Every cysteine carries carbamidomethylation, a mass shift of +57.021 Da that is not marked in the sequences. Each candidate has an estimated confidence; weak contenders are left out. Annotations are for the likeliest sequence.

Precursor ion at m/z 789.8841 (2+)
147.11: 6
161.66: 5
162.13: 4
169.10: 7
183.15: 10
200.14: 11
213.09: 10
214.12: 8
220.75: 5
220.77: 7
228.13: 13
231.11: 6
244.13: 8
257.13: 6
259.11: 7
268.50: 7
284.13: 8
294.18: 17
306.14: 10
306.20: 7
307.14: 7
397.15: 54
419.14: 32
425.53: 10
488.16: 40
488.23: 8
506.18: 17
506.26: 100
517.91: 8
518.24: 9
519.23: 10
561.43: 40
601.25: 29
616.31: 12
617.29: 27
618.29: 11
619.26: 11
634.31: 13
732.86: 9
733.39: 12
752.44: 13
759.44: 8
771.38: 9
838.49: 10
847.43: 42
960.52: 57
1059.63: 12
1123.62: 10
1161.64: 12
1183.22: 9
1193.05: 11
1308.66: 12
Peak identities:
- 147.11: y1 +K
- 294.18: y2 +F
- 506.26: y4 +PD
- 634.31: y5 +Q
- 733.39: y6 +V
- 847.43: y7 +N
- 960.52: y8 +L
- 259.11: b2 +[Gln->pyro-Glu]-QF
- 419.14: b3 +C
- 506.18: b4 +S
- 619.26: b5 +L
- 616.31: y5-18
- 617.29: y5-17
- 488.16: b4-18
- 601.25: b5-18
- 231.11: a2
- 200.14: int LN-28
- 213.09: int PD
- 214.12: int NV
- 228.13: int LN
Proposed peptide: [Gln->pyro-Glu]-QFCSLLNVQPDFK
Assignment confidence: 0.99
Other possibilities: none
Intensity explained: 57%
Backbone bonds with an ion: 10 of 12
Protein's organism: Homo sapiens
Order taken from the database: Q1-F2, P10-D11

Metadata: The sample comes from Homo sapiens. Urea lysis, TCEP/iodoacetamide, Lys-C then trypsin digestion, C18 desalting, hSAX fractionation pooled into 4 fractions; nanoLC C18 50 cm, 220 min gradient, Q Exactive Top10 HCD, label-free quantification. Sample conditions: strain: NB4; material: cells; medium: RPMI-1640; method: label-free nanoLC-MS/MS, Q Exactive, Top10 HCD. Digested with trypsin. The data were collected using HCD fragmentation.